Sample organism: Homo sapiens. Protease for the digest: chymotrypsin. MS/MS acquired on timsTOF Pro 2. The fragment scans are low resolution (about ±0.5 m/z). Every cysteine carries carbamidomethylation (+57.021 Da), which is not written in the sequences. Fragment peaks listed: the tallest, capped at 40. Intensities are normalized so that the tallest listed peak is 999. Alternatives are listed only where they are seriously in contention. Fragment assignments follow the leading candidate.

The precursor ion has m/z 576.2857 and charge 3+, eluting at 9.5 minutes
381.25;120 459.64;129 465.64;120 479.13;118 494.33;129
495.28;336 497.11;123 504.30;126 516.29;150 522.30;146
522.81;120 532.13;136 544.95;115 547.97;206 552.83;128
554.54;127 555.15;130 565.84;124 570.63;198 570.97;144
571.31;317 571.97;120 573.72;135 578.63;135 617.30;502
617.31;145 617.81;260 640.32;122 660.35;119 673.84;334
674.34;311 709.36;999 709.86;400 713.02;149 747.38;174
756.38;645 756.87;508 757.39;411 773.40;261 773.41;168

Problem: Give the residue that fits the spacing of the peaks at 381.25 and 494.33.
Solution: Taking the difference yields 113.08, in agreement with leucine or isoleucine (L/I), residue mass 113.08.

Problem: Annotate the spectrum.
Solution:
y3	381.25
y4	494.33
b9(2+)	495.28
b10(2+)	552.83
p-H2O(3+)	570.63
b11(2+)	617.30
b12(2+)	673.84
b13(2+)	709.36
y13(2+)	756.38
b7 or b14(2+)	773.40

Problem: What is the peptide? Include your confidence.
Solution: SKAKKDDTDDEIAKY [secure, 99%]

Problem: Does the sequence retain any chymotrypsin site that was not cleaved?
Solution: The peptide contains none.